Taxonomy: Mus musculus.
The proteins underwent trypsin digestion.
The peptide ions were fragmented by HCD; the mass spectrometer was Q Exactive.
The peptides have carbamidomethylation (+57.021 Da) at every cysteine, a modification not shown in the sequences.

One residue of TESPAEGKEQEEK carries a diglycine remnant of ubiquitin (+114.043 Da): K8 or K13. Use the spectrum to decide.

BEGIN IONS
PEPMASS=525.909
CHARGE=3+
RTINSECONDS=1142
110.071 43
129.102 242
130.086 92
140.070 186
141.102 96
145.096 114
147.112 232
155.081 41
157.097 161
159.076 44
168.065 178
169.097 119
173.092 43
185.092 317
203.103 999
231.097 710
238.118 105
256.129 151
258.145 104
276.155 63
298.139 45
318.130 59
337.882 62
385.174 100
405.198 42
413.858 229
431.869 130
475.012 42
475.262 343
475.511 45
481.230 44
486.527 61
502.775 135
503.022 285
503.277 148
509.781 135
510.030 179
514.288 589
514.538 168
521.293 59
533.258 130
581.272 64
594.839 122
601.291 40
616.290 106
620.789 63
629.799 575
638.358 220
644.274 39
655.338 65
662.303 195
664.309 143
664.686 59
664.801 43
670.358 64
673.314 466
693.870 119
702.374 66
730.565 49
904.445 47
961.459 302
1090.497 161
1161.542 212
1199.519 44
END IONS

The modification is on K8: TESPAEGK[GG]EQEEK. The ions y1 at 147.112, y4 at 533.258 and y5 at 662.303 fit K8 and not K13.

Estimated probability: 99%
Annotated peaks: 129.10 y1-H2O, 130.09 y1-NH3, 141.10 int(PA-CO), 147.11 y1, 157.10 int(SP-CO), 169.10 int(PA), 185.09 int(SP), 203.10 y3(2+), 231.10 b2, 238.12 int(SPA-H2O), 256.13 int(SPA), 258.15 y2-H2O, 276.16 y2, 298.14 int(PAE), 318.13 b3, 385.17 int(ESPA), 405.20 y3, 481.23 y7(2+), 533.26 y4, 581.27 y9(2+), 620.79 y10-H2O(2+), 629.80 y10(2+), 662.30 y5, 664.31 y11-H2O(2+), 664.80 y11-NH3(2+), 673.31 y11(2+), 904.45 y6, 961.46 y7, 1090.50 y8, 1161.54 y9